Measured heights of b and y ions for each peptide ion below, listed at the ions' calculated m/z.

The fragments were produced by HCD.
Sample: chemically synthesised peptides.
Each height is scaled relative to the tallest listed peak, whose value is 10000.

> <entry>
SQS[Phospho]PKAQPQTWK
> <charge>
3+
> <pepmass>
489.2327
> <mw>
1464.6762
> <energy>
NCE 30
659.3511 [10000] y5
330.1792 [4800] y5++
542.3009 [3899] y9++
216.0979 [3501] b2
434.2398 [2600] y3
858.4468 [2400] y7
147.1128 [2200] y1
333.1921 [1500] y2
807.3397 [1500] b7
625.8001 [1300] y10++
562.2984 [1100] y4
394.2085 [1000] y6++
679.2811 [900] b6
383.0963 [700] b3
404.1735 [500] b7++
493.7745 [500] y8++

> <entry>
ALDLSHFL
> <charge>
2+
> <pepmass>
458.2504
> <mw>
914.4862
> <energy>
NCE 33
731.3723 [10000] y6
185.1284 [5498] b2
416.2292 [5400] y3
503.2613 [3501] y4
300.1554 [2500] b3
616.3453 [2400] y5
279.1703 [1000] y2
844.4564 [900] y7
132.1019 [100] y1

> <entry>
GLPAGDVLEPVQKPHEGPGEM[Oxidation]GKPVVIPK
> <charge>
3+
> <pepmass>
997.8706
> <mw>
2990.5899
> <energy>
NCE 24
1070.5828 [10000] y20++
244.1656 [5455] y2
1191.6461 [4545] y22++
1374.7231 [3636] b27++
1135.1041 [3182] y21++
852.4462 [2727] b9
610.3195 [2273] b7
1327.2046 [1818] y25++
723.4036 [1364] b8
844.4454 [1364] y16++
908.4929 [1364] y17++
1241.1803 [1364] y23++
1411.2495 [1364] y27++
268.1656 [909] b3
357.2496 [909] y3
834.4412 [909] b16++
949.4989 [909] b10
1298.6938 [909] y24++
1362.7231 [909] y26++
339.2027 [455] b4
396.2242 [455] b5
652.4392 [455] y6
662.8683 [455] y13++
1318.1810 [455] b26++
1324.7294 [455] y13

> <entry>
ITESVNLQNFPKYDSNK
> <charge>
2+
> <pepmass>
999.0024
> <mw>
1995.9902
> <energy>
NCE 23
999.5106 [10000] b9
851.4258 [300] y7
998.4942 [200] y8
1112.5371 [200] y9
1467.7227 [200] y12
348.1878 [100] y3
827.4152 [100] y14++
891.9365 [100] y15++
1240.5957 [100] y10

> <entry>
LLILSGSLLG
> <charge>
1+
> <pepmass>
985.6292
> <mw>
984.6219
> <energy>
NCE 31
340.2595 [10000] b3
227.1754 [9800] b2
684.4291 [6699] b7
453.3435 [3000] b4
797.5131 [1899] b8
540.3755 [1300] b5

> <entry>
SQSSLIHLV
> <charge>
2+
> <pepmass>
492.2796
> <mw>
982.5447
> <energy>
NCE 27
768.4614 [10000] y7
216.0979 [7500] b2
368.2292 [3101] y3
681.4294 [2000] y6
481.3133 [1300] y4
303.1299 [900] b3
594.3973 [700] y5
231.1703 [500] y2
433.7402 [400] b8++
118.0863 [300] y1
377.1981 [300] b7++
753.3890 [300] b7
448.7636 [200] y8++
866.4730 [200] b8
503.2460 [100] b5

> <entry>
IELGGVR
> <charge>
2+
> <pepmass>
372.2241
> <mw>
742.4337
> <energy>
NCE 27
501.3144 [10000] y5
630.3569 [4500] y6
243.1339 [3301] b2
388.2303 [3201] y4
175.1190 [500] y1
331.2088 [300] y3
251.1608 [100] y5++

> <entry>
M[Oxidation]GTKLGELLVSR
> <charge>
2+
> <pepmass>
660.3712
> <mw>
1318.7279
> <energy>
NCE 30
773.4516 [10000] y7
886.5356 [6665] y8
205.0641 [2222] b2
507.8189 [1666] y9++
1014.6306 [1666] y9
175.1190 [1111] y1
262.1510 [1111] y2
306.1118 [1111] b3
547.2908 [1111] b5
558.3428 [1111] y10++
587.3875 [1111] y5
716.4301 [1111] y6
361.2194 [555] y3
474.3035 [555] y4

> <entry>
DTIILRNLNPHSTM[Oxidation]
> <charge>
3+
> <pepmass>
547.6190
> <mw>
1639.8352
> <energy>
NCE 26
656.3455 [10000] y11++
712.8876 [7402] y12++
599.8035 [5000] y10++
217.0819 [2500] b2
588.2446 [1899] y5
543.2615 [1200] y9++
330.1660 [1000] b3
166.0532 [900] y1
702.2875 [500] y6
267.1009 [300] y2
354.1329 [300] y3
443.2500 [300] b4
491.1919 [300] y4
826.4781 [300] b7
294.6259 [200] y5++
556.3341 [200] b5
413.7427 [100] b7++
738.4019 [100] b13++

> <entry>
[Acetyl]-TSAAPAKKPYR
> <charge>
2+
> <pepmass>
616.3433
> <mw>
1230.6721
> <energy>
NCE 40
859.5148 [10000] y7
175.1190 [6001] y1
435.2350 [5098] y3
302.1347 [3799] b3
563.3300 [2500] y4
762.4621 [2300] y6
691.4250 [2100] y5
430.2610 [1801] y7++
930.5519 [1500] y8
231.0975 [1300] b2
381.7347 [1200] y6++
373.1718 [900] b4
465.7796 [800] y8++
1001.5891 [600] y9
1088.6211 [600] y10
338.1823 [500] y2
346.2161 [500] y5++

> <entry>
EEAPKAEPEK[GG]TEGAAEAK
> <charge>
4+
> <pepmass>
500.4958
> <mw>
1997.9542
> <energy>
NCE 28
622.8095 [10000] y11++
546.2882 [5200] y6
557.2845 [3501] y15+++
418.2296 [2800] y4
580.9636 [2400] y16+++
218.1499 [2200] y2
776.3785 [2000] y8
675.3308 [1801] y7
509.7618 [1500] y9++
415.5421 [1300] y11+++
489.2667 [1200] y5
347.1925 [700] y3
147.1128 [500] y1
259.0925 [500] b2
574.2831 [500] y10++
209.6185 [300] y4++
245.1370 [300] y5++
273.6477 [300] y6++
524.9337 [300] y14+++
388.6929 [200] y8++
618.2902 [200] b17+++
623.9778 [200] y17+++
662.8226 [200] b11++
722.8494 [200] y13++
727.3439 [200] b12++
755.3570 [200] b7
786.8969 [200] y14++
981.4524 [200] b9
1018.5164 [200] y9
482.2353 [100] y13+++
612.2988 [100] b10++
626.3144 [100] b6
835.4232 [100] y15++